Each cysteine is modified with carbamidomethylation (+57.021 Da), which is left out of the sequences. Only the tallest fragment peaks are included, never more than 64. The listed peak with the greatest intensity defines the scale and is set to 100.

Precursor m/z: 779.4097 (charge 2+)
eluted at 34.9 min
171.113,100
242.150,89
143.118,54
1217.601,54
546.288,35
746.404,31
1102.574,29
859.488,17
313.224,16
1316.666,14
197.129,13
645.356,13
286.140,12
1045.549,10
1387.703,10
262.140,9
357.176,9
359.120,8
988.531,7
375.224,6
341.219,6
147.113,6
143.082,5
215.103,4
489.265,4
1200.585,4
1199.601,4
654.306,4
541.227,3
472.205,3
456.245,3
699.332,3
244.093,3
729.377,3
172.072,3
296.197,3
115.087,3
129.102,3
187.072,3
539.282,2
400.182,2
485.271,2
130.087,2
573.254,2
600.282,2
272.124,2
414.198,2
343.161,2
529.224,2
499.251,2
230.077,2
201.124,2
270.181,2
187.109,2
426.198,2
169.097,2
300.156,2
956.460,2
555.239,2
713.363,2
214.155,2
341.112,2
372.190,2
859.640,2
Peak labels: int AA-CO 115.09 | y1-H2O 129.10 | y1-NH3 130.09 | int AA 143.08 | a2 143.12 | y1 147.11 | b2 171.11 | int GN 172.07 | int GE 187.07 | int VD-CO 187.11 | int TV 201.12 | a3 214.16 | int VD 215.10 | int DGG 230.08 | b3 242.15 | int GGE 244.09 | y2 262.14 | int VDG 272.12 | int AVD 286.14 | int GEI 300.16 | a4 313.22 | b4 341.22 | int NLD 343.16 | int AAVD 357.18 | int DGGE 359.12 | int TVGN 372.19 | y3 375.22 | int GNLD 400.18 | b5 456.25 | y4 489.27 | y5 546.29 | y6 645.36 | b8 699.33 | y7-NH3 729.38 | y7 746.40 | y8 859.49 | y9 988.53 | y10 1045.55 | y11 1102.57 | y12 1217.60 | y13 1316.67 | y14 1387.70
Potential peptides:
#1 VAAVDGGEITVGNLDK (confidence 99%)
PTMs: none
Chemical formula: C66H112N18O25
Monoisotopic mass: 1556.8046 Da
Share of listed intensity explained: 90%
Cleavages seen: 14 of 15
Observed mass: 1556.805 Da

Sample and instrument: Proteolysis was carried out with trypsin. Note that the data were acquired on Q Exactive HF with HCD fragmentation.